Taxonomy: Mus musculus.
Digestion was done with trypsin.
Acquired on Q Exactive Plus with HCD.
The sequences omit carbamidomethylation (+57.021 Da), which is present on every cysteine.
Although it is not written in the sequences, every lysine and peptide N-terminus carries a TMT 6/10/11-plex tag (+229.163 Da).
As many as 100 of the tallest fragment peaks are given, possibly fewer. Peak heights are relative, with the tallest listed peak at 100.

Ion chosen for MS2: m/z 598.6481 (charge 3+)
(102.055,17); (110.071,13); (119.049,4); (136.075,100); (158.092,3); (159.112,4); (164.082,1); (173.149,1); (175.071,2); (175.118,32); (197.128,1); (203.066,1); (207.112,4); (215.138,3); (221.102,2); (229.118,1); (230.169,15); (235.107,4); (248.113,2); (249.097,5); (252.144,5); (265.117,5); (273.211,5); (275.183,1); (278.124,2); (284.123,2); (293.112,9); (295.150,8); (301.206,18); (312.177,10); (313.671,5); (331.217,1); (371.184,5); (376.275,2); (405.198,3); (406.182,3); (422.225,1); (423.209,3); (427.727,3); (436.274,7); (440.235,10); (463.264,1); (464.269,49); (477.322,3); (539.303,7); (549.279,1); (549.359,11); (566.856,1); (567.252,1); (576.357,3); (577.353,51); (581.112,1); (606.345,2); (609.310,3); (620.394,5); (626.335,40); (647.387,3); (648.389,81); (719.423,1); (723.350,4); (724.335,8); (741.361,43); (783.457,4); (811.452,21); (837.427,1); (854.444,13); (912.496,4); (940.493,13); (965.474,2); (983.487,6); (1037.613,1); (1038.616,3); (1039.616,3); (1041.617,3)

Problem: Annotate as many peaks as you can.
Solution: 175.118 [y1] | 312.177 [y2] | 440.235 [y3] | 539.303 [y4] | 626.335 [y5] | 313.671 [y5++] | 741.361 [y6] | 371.184 [y6++] | 854.444 [y7] | 427.727 [y7++] | 983.487 [y8] | 301.206 [b1] | 464.269 [b2] | 577.353 [b3] | 648.389 [b4] | 811.452 [b5] | 940.493 [b6] | 158.092 [y1-NH3] | 295.150 [y2-NH3] | 422.225 [y3-H2O] | 423.209 [y3-NH3] | 723.350 [y6-H2O] | 724.335 [y6-NH3] | 965.474 [y8-H2O] | 273.211 [a1] | 436.274 [a2] | 549.359 [a3] | 620.394 [a4] | 783.457 [a5] | 912.496 [a6] | 175.071 [int. N[Deamidated]S-CO] | 203.066 [int. N[Deamidated]S] | 207.112 [int. AY-CO] | 229.118 [int. LN[Deamidated]] | 235.107 [int. AY] | 265.117 [int. YE-CO] | 293.112 [int. YE] | 102.055 [imm E] | 110.071 [imm H] | 136.075 [imm Y] | 230.169 [tag ion]

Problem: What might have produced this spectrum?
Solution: AYIAYELN[Deamidated]SVQHR
ID confidence: almost certain

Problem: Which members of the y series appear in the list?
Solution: y1, y2, y3, y4, y5, y6, y7 and y8.

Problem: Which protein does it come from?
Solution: Acetyl-CoA carboxylase 1 (Acaca, Q5SWU9), residues 1156 to 1168.

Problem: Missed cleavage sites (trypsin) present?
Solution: No missed sites.

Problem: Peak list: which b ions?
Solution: b1, b2, b3, b4, b5 and b6.